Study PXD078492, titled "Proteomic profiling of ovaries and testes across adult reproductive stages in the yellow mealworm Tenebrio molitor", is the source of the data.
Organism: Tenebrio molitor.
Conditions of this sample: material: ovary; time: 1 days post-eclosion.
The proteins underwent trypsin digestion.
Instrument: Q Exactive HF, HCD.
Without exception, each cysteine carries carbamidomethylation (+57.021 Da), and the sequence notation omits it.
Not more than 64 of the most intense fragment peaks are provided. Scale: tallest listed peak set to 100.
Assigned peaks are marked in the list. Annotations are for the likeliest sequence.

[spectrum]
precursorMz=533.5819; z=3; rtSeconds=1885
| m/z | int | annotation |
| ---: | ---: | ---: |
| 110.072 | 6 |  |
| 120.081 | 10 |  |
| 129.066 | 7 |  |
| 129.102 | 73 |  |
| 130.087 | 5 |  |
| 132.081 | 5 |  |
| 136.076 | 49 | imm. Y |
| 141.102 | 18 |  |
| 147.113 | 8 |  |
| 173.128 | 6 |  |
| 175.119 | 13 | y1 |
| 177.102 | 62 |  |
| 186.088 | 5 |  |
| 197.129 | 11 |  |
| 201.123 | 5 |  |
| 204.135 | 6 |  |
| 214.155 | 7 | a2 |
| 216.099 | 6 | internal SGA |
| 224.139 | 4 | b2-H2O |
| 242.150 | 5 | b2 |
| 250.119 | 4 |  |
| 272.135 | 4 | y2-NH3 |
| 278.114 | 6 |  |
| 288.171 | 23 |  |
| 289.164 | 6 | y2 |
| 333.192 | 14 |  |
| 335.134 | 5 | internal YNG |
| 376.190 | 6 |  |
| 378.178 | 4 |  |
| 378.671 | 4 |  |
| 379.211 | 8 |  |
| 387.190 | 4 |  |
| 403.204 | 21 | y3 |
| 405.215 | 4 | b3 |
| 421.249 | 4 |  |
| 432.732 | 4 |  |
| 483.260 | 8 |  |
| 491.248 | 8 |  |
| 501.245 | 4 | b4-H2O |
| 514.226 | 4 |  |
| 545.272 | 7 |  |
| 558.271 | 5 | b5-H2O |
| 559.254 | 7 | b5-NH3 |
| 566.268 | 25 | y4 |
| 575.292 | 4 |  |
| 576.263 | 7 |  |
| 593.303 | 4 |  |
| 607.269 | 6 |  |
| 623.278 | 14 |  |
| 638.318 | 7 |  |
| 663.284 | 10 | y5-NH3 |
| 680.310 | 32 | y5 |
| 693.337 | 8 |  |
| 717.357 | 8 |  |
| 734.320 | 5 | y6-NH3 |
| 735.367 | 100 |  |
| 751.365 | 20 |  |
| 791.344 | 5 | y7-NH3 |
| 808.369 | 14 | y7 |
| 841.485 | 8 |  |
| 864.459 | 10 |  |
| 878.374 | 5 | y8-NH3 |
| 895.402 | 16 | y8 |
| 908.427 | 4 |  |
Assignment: QLYNGQSGANYNNR
Chance of being right: 0.99
Modifications: none
Formula: C66H99N23O24
Monoisotopic mass: 1597.7233 Da
Share of listed intensity explained: 32%
Bond coverage: 9 of 13
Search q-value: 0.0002
Neutral mass: 1597.724 Da
Stretches of unproven order: Q1-L2, N4-Q6, G8-A9